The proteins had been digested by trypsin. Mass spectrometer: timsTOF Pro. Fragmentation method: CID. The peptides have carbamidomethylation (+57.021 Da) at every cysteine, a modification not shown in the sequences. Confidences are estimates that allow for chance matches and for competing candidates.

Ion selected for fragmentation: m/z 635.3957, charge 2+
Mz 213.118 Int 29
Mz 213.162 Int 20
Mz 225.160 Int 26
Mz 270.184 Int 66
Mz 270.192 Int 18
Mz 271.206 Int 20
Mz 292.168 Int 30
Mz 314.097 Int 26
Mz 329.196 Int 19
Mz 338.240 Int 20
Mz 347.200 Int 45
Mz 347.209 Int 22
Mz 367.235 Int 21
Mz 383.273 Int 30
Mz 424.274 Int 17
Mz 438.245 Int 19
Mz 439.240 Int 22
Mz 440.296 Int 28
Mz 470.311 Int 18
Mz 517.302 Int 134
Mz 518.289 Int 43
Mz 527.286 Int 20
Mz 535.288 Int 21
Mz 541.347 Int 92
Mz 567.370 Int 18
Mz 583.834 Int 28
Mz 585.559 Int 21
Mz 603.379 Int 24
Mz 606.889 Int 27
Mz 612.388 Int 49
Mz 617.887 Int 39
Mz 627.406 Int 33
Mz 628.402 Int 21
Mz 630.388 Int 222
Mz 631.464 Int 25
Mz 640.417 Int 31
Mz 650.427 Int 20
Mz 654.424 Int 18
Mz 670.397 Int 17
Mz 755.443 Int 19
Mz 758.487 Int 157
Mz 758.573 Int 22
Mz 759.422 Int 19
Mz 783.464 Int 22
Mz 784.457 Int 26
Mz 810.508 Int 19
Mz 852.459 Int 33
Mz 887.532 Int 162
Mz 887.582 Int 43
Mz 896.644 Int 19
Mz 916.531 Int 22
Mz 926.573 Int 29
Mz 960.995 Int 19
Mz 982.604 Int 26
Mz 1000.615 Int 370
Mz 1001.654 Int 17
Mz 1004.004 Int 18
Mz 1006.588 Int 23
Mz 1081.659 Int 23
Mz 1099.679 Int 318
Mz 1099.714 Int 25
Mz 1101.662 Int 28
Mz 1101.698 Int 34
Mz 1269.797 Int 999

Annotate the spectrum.
270.184: b3, 347.200: y3, 383.273: b4, 517.302: y5, 541.347: y10-18(2+), 606.889: y11(2+), 612.388: y6-18, 630.388: y6, 640.417: b6, 758.487: y7, 810.508: b8, 887.532: y8, 982.604: y9-18, 1000.615: y9, 1081.659: y10-18, 1099.679: y10, 1269.797: parent

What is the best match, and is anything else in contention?
GIVLEKIGIEAK
Estimated confidence: 99%

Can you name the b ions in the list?
b3, b4, b6 and b8.

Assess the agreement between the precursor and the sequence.
The calculated value is m/z 635.3925, and the resulting error is +5.1 ppm.